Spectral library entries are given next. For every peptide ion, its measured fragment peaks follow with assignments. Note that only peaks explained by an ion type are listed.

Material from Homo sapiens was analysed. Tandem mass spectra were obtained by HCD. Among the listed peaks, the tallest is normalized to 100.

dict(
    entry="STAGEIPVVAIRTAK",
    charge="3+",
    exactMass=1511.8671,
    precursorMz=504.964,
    peak_list=[(101.071, 20, "internal-AG-CO"), (102.055, 19, "E immonium"), (129.066, 22, "internal-AG"), (129.103, 58, "y1-H2O"), (130.087, 44, "y1-NH3"), (145.097, 11, "internal-TA-CO"), (147.113, 69, "y1"), (155.082, 11, "internal-TA-H2O"), (159.077, 15, "internal-GE-CO"), (161.092, 39, "a2"), (169.134, 30, "internal-PV-CO"), (171.077, 48, "b2-H2O"), (173.092, 10, "internal-TA"), (183.150, 25, "internal-IP-CO"), (187.072, 12, "internal-GE"), (189.087, 34, "b2"), (197.129, 33, "internal-PV"), (201.124, 48, "y2-NH3"), (211.144, 18, "internal-IP"), (218.150, 11, "y2"), (242.113, 17, "b3-H2O"), (258.109, 62, "internal-AGE"), (371.240, 10, "internal-IRT"), (442.271, 17, "y13+++"), (477.809, 93, "y9++"), (588.383, 10, "y5"), (627.387, 15, "y12++"), (641.412, 20, "y6-H2O"), (659.422, 32, "y6"), (662.905, 12, "y13++"), (663.405, 13, "y13++ M+1"), (758.489, 50, "y7"), (857.559, 17, "y8"), (954.611, 100, "y9")]
)
Probability correct: 99%

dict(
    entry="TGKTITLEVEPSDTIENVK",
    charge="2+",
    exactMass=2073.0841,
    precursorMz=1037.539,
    peak_list=[(147.113, 4, "y1"), (187.144, 18, "internal-TI-CO"), (215.139, 22, "internal-TI"), (229.118, 1, "internal-EV"), (243.134, 4, "internal-LE"), (246.180, 1, "y2"), (298.176, 10, "internal-TIT-H2O"), (316.186, 18, "internal-TIT"), (342.202, 1, "internal-LEV"), (344.182, 14, "internal-TLE"), (360.223, 5, "y3"), (429.271, 8, "internal-TITL"), (443.249, 7, "internal-TLEV"), (457.267, 1, "internal-ITLE"), (471.245, 3, "internal-LEVE"), (489.267, 7, "y4"), (703.397, 4, "y6"), (736.881, 1, "b14++"), (787.411, 5, "y14++"), (818.423, 1, "y7"), (885.458, 4, "y16-H2O++"), (905.454, 3, "y8"), (984.494, 1, "y9-H2O"), (985.475, 3, "y9-NH3"), (1002.509, 100, "y9"), (1113.548, 6, "y10-H2O"), (1131.553, 58, "y10"), (1230.623, 39, "y11"), (1341.651, 3, "y12-H2O"), (1359.666, 23, "y12"), (1472.744, 7, "b14"), (1573.800, 9, "y14")]
)
Probability correct: 90%

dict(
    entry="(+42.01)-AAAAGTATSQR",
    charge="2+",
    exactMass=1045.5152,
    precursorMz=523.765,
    peak_list=[(74.061, 8, "T immonium"), (84.045, 10, "Q-NH3 immonium"), (101.071, 10, "Q immonium"), (112.087, 4, "R-NH3 immonium"), (115.087, 7, "internal-AA-CO"), (143.082, 11, "internal-AA"), (159.076, 4, "internal-GT"), (175.119, 18, "y1"), (185.092, 76, "b2"), (214.119, 4, "internal-AAA"), (228.135, 18, "a3"), (230.114, 6, "internal-AGT"), (256.129, 100, "b3"), (327.166, 22, "b4"), (384.188, 9, "b5"), (387.198, 8, "y8-H2O++"), (390.211, 8, "y3"), (422.717, 10, "y9-H2O++"), (458.238, 4, "y10-H2O++"), (467.228, 7, "b6-H2O"), (491.258, 19, "y4"), (514.764, 9, "prec-H2O++"), (562.295, 23, "y5"), (663.341, 19, "y6"), (702.350, 14, "y7-H2O"), (720.364, 87, "y7"), (773.392, 12, "y8-H2O"), (791.399, 50, "y8"), (862.440, 8, "y9")]
)
Probability correct: 99%